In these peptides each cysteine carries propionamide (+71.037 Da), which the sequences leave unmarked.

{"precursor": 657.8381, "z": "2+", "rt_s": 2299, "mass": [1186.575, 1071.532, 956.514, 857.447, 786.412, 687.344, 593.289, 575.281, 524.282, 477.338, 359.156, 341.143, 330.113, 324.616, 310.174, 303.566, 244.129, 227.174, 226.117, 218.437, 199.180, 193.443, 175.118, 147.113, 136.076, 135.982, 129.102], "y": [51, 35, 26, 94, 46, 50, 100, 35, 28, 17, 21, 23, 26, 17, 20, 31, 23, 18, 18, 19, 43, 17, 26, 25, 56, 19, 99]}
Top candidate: KDDVAVYYVSR
Estimated probability: 99%
Chemical formula: C59H91N15O19
Theoretical neutral mass: 1313.6616 Da
Precursor mass error: +0.1 ppm
Bonds covered: 8 of 10
From protein: long-chain-fatty-acid--CoA ligase (SLC27A2, F1MQP2)
Position in protein: 174-184
Taxon: Bos taurus
Residues whose order the peaks leave open: Y8-S10
Assignments: imm. Y = 136.076 | y1 = 175.118 | b2-H2O = 226.117 | b2 = 244.129 | b3-H2O = 341.143 | b3 = 359.156 | y4 = 524.282 | y5 = 687.344 | y6 = 786.412 | y7 = 857.447 | y8 = 956.514 | y9 = 1071.532 | y10 = 1186.575

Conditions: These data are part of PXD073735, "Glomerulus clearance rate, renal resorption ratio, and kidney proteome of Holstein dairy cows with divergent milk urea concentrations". The sample under study is from Bos taurus. Experimental condition: strain: German Holstein; material: kidney cortex and medulla; medium: total mixed ration, 15% crude protein. The peptides result from digestion with trypsin. Data were collected on Q Exactive HF.